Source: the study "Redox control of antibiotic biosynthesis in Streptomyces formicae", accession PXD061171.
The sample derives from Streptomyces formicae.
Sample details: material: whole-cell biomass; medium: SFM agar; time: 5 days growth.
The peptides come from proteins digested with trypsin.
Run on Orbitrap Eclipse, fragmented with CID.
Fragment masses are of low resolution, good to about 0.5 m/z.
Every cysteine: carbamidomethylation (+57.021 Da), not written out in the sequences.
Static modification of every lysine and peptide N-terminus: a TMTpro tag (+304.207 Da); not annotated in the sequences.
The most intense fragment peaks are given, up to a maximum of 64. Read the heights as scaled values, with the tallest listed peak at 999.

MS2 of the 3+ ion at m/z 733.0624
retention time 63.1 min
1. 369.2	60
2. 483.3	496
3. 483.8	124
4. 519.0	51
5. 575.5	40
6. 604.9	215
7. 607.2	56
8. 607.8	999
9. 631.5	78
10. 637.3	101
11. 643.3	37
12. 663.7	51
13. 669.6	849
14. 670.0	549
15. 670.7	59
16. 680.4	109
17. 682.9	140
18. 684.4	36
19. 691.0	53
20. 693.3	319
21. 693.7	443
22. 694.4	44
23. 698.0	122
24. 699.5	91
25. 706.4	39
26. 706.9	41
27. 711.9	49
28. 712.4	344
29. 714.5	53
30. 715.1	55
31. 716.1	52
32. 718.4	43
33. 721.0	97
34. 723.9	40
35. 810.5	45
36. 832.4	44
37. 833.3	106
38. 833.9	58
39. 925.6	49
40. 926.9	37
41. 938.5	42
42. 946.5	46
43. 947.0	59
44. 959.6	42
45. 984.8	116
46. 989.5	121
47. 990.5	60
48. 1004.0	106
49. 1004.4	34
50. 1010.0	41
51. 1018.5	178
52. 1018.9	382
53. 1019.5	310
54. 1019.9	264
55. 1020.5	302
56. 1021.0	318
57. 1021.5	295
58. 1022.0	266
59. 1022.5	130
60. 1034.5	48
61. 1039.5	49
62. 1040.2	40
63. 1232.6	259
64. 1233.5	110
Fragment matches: 833.3 (y8+), 989.5 (y9+ +R), 1232.6 (y12+ +AGD), 483.3 (b3++ +KLD), 519.0 (b4++ +A), 604.9 (b6++ +GD), 682.9 (b7++ +R), 946.5 (b12++), 1004.0 (b13++ +D), 670.0 (b13+++), 1039.5 (b14++ +A), 693.7 (b14+++), 607.8 (b11+++ or y12-H2O++), 990.5 (y9+ M+1), 1233.5 (y12+ M+1)
Rank 1: KLDAGDRPPFDADAT, 0.99
Modified residues: only the fixed ones
Calculated monoisotopic mass: 2196.1672 Da
Error: -0.8 ppm
Bonds covered: 7 of 14
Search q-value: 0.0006
From protein: Sec-independent protein translocase protein TatB (tatB, A0A291QFQ5)
Taxon: Streptomyces formicae
Measured neutral mass: 2196.165 Da
Residues whose order the peaks leave open: K1-D3, G5-D6, P8-A12